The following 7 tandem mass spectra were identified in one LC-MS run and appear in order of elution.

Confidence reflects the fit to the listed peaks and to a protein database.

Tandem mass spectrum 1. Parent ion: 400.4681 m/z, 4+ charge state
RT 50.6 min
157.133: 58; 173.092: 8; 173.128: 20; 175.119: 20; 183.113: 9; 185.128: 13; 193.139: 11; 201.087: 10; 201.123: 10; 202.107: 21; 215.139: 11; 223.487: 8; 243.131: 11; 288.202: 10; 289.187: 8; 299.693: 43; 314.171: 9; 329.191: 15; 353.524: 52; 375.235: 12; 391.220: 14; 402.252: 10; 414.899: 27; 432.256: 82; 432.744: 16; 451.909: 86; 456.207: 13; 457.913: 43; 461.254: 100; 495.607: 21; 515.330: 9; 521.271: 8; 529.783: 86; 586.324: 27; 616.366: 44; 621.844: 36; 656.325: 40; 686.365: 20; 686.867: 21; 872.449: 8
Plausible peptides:
* [Carbamyl]-AIEALHGHELRPGR [very high, 99%]
Monoisotopic mass: 1597.8437 Da
Error: -0.3 ppm
Source protein: RNA-binding protein 14 (RBM14, Q96PK6)
Neutral mass: 1597.843 Da
Matched peaks: 461.254 y8^2; 529.783 y9^2; 157.133 internal AL-28; 353.524 y9^3; 299.693 y5^2; 457.913 y12^3; 621.844 y11^2; 586.324 y10^2; 414.899 y11^3; 495.607 y13^3; 686.867 y12^2 13C; 686.365 y12^2; 175.119 y1; 432.744 y7^2; 329.191 y3; 391.220 y10^3; 185.128 internal AL; 201.087 internal EA; 314.171 internal IEA; 521.271 y9-17^2; 173.092 internal EA-28

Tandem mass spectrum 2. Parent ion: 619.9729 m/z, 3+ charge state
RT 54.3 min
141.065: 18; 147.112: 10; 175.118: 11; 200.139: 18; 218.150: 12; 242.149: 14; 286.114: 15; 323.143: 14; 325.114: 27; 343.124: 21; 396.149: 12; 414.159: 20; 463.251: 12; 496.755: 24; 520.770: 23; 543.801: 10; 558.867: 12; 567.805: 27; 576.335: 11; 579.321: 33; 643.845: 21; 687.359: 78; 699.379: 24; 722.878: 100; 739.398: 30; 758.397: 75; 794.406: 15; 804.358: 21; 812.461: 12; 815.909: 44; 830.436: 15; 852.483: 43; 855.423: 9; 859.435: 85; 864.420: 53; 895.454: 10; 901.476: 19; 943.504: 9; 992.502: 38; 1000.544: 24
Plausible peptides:
* [Carbamyl]-PSDAASEAARPATSTLNR [very high, 99%]
Monoisotopic mass: 1856.8977 Da
Error: -0.4 ppm
Source protein: Eukaryotic translation initiation factor 4 gamma 1 (EIF4G1, Q04637)
Neutral mass: 1856.897 Da
Matched peaks: 722.878 y14^2; 687.359 y13^2; 758.397 y15^2; 815.909 y16^2; 579.321 y11^2; 325.114 b3-18; 643.845 y12^2; 343.124 b3; 414.159 b4; 141.065 b1; 396.149 b4-18; 175.118 y1; 543.801 y10^2

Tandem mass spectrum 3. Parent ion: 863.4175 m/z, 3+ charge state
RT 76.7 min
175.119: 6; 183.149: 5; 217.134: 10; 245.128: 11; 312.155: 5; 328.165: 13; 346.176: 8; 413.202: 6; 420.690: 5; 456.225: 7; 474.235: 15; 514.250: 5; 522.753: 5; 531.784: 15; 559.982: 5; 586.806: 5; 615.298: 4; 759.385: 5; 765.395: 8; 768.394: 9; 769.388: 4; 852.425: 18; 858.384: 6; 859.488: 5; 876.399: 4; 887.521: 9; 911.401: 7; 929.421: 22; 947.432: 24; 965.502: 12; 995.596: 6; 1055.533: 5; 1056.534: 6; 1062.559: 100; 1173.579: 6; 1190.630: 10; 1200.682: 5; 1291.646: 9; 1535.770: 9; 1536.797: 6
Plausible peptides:
* [Acetyl]-M[Oxidation]SEITTSSSAPFTQPLSSNEIFR [high, 90%]
Monoisotopic mass: 2587.2112 Da
Error: +7.5 ppm
Source protein: DNA-directed RNA polymerase III subunit RPC3 (POLR3C, Q9BUI4)
Neutral mass: 2587.231 Da
Matched peaks: 1062.559 y9; 852.425 y7; 474.235 internal PFTQ; 531.784 y9^2; 328.165 internal PFT-18; 965.502 y8; 245.128 internal PF; 1190.630 y10; 217.134 internal PF-28; 768.394 y13^2; 1535.770 y13; 1291.646 y11; 346.176 internal PFT; 765.395 y6; 175.119 y1; 1173.579 y10-17; 586.806 y10-18^2; 759.385 y13-18^2

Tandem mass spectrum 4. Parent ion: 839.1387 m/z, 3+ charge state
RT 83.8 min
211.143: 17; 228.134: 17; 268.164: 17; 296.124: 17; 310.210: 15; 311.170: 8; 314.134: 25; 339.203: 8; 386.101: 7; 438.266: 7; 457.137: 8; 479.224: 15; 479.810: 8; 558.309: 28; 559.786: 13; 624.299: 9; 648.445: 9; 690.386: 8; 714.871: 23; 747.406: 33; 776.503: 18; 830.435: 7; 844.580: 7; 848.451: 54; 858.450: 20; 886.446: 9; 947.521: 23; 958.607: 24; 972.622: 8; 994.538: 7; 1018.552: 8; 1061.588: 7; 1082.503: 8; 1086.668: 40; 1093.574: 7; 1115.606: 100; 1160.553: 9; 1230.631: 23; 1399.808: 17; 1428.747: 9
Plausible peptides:
* GAPLVKPLPVNPTDPAVTGPDIFAK selected as M+1 [high, 90%]
Monoisotopic mass: 2513.3894 Da
Source protein: Tyrosine-protein phosphatase non-receptor type 23 (PTPN23, Q9H3S7)
Neutral mass: 2514.394 Da (M+1 peak)
Matched peaks: 1115.606 y11; 848.451 y8; 1086.668 b11; 747.406 y7; 558.309 y11^2; 314.134 internal PTD; 1230.631 y12; 714.871 y14^2; 947.521 y9; 776.503 b8; 296.124 internal PTD-18; 1399.808 b14; 211.143 internal PL; 268.164 internal PAV; 310.210 internal PLV; 648.445 internal PLVKPL; 624.299 internal PVNPTD; 1428.747 y14; 1018.552 y10; 339.203 b4; 311.170 internal PVN; 972.622 b10; 690.386 y6; 438.266 b5; 830.435 y8-18

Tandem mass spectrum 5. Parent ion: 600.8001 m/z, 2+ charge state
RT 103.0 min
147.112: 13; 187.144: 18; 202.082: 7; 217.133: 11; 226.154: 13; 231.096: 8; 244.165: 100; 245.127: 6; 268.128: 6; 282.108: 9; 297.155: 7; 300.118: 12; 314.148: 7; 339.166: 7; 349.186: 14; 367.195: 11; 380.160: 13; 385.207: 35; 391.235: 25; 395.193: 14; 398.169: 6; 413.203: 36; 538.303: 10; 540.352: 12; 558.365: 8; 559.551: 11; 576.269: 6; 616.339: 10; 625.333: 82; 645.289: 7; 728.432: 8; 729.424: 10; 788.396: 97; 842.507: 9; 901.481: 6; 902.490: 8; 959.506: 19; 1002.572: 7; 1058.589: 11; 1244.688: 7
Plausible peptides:
* [Gln->pyro-Glu]-QSTLYSFFPK [very high, 99%]
Monoisotopic mass: 1199.5863 Da
Error: -0.5 ppm
Source protein: DNA mismatch repair protein Msh6 (MSH6, P52701)
Neutral mass: 1199.586 Da
Matched peaks: 244.165 y2; 788.396 y6; 625.333 y5; 413.203 b4; 385.207 a4; 391.235 y3; 395.193 b4-18; 226.154 y2-18; 380.160 internal YSF-18; 147.112 y1; 300.118 b3; 217.133 internal FP-28; 538.303 y4; 282.108 b3-18; 645.289 b6-18; 576.269 b5; 901.481 y7; 245.127 internal FP; 398.169 internal YSF

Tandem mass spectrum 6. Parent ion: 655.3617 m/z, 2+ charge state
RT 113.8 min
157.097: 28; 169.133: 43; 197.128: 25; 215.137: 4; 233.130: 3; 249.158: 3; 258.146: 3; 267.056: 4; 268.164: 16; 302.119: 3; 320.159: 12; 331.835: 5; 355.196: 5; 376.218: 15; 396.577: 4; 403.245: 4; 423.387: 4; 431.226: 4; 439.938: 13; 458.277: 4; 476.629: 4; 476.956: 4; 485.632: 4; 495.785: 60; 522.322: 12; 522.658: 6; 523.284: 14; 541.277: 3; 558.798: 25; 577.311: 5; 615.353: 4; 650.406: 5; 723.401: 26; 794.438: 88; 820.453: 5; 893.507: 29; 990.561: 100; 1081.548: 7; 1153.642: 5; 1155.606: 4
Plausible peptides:
* [Carbamyl]-LYPVASLFTQK [very high, 99%]
Monoisotopic mass: 1308.7078 Da
Error: +0.8 ppm
Source protein: Pyruvate dehydrogenase phosphatase regulatory subunit, mitochondrial (PDPR, Q8NCN5)
Neutral mass: 1308.709 Da
Matched peaks: 990.561 y9; 794.438 y7; 495.785 y9^2; 169.133 internal PV-28; 893.507 y8; 157.097 b1; 723.401 y6; 197.128 internal PV; 268.164 internal PVA; 376.218 y3; 523.284 y4; 320.159 b2; 577.311 y10^2; 355.196 internal PVAS; 431.226 internal YPVA; 258.146 y2-17

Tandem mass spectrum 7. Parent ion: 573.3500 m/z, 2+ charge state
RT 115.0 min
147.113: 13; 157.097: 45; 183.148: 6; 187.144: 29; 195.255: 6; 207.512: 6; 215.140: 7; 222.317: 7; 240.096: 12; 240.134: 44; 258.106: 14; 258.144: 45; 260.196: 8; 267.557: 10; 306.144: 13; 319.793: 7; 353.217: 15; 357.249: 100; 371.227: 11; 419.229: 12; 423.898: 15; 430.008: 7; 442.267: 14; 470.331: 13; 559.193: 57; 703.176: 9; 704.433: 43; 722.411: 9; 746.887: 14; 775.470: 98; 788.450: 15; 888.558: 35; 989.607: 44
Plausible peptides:
* [Carbamyl]-ITIAAYLPLK [very high, 99%]
Monoisotopic mass: 1144.6856 Da
Error: -0.1 ppm
Source protein: Nuclear pore membrane glycoprotein 210 (NUP210, Q8TEM1)
Neutral mass: 1144.685 Da
Matched peaks: 357.249 y3; 775.470 y7; 157.097 b1; 258.144 b2; 989.607 y9; 240.134 b2-18; 704.433 y6; 888.558 y8; 187.144 internal TI-28; 353.217 b3-18; 442.267 b4; 470.331 y4; 306.144 internal AAY; 147.113 y1; 419.229 internal IAAY; 371.227 b3; 260.196 y2; 215.140 internal TI

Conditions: Organism of origin: Homo sapiens. The sample: strain: NB4; material: cells; medium: RPMI-1640; method: label-free nanoLC-MS/MS, Q Exactive, Top10 HCD. The sample was digested using trypsin. Peptides were fragmented with HCD.